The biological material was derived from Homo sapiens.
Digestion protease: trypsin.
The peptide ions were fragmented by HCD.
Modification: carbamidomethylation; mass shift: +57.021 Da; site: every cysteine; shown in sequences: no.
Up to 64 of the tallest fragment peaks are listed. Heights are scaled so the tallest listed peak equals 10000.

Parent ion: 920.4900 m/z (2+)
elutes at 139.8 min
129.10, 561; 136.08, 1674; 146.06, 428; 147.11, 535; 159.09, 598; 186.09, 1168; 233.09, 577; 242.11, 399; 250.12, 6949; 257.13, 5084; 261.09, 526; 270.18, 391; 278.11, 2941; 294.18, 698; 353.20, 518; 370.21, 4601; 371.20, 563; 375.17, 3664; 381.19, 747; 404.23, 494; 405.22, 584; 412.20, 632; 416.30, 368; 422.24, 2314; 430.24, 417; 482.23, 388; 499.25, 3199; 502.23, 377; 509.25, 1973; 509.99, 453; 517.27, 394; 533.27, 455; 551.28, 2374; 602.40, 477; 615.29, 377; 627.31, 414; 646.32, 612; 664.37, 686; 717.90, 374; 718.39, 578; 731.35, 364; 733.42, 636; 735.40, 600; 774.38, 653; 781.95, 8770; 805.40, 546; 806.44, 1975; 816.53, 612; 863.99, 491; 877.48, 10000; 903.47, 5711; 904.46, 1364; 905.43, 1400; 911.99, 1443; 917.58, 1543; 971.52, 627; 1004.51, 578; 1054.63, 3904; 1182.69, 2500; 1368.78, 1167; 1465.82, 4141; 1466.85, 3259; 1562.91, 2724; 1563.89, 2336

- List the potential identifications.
  NYPPWQHTTLSVLRK
Match probability: 90%

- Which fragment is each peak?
  - 147.11: y1
- 416.30: y3
- 602.40: y5
- 816.53: y7
- 917.58: y8
- 1054.63: y9
- 1182.69: y10
- 1368.78: y11
- 1465.82: y12
- 733.42: y12^2
- 1562.91: y13
- 781.95: y13^2
- 278.11: b2
- 375.17: b3
- 129.10: y1-H2O
- 261.09: b2-NH3
- 250.12: a2
- 911.99: p-NH3^2
- 381.19: int PPW
- 412.20: int PWQ
- 509.25: int PPWQ
- 136.08: Y immonium
- 159.09: W immonium

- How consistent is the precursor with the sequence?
  The theoretical value, m/z 920.4969, yields a relative error of -7.4 ppm.

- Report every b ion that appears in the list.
  b2 and b3.